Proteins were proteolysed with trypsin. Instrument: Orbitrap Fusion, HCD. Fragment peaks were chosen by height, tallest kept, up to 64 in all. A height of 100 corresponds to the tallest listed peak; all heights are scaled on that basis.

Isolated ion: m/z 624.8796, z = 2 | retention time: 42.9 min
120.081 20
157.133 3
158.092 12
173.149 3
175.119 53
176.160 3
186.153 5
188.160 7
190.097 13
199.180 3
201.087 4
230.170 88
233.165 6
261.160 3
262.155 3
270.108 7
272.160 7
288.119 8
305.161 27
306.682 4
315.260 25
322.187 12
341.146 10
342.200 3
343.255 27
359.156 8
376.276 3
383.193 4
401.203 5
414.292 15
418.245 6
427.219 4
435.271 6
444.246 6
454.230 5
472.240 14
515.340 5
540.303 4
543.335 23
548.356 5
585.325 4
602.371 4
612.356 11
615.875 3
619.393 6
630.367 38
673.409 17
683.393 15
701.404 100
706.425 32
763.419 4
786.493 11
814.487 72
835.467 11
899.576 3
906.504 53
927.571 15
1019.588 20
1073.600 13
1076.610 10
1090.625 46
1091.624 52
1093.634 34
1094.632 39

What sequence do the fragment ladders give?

In neutral form, the 2+ precursor at m/z 624.8796 has a mass of 1247.745 Da.

y series, read from the C-terminus, beginning at water plus a proton (19.018):
y1 175.119: +156.101 = R
y2 322.187: +147.068 = F
y3 435.271: +113.084 = L/I
y4 548.356: +113.085 = L/I
y5 619.393: +71.037 = A
y6 706.425: +87.032 = S
y7 835.467: +129.042 = E
y8 906.504: +71.037 = A
From: last y ion; to: whole peptide (MH+); difference: 342.25 = L/I with the terminal +229.16

b series from the N-terminal end, starting value H+ (1.007):
b1 343.255: +342.248 = L/I with the terminal +229.16
b2 414.292: +71.037 = A
b3 543.335: +129.043 = E
b4 630.367: +87.032 = S
b5 701.404: +71.037 = A
b6 814.487: +113.083 = L/I
b7 927.571: +113.084 = L/I
Step from the last b ion to MH+ less water: 303.17 = possibly F + R

This spectrum was matched to [TMT6plex]-IAESALIFR, which has a computed mass of 1247.744 Da. The masses do not tell L from I, so that choice is not read from the ladders.

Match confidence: very strong, 99%
Marked peaks: 120.081 = imm F, 158.092 = y1-NH3, 175.119 = y1, 201.087 = internal-AE, 230.170 = intact tag, 233.165 = internal-IF-CO, 261.160 = internal-IF, 270.108 = internal-AES-H2O, 272.160 = internal-SAL, 288.119 = internal-AES, 305.161 = y2-NH3, 315.260 = a1, 322.187 = y2, 343.255 = b1, 359.156 = internal-AESA, 401.203 = internal-ESAL, 414.292 = b2, 435.271 = y3, 515.340 = a3, 543.335 = b3, 548.356 = y4, 602.371 = y5-NH3, 612.356 = b4-H2O, 615.875 = parent-H2O++, 619.393 = y5, 630.367 = b4, 673.409 = a5, 683.393 = b5-H2O, 701.404 = b5, 706.425 = y6, 786.493 = a6, 814.487 = b6, 835.467 = y7, 899.576 = a7, 906.504 = y8, 927.571 = b7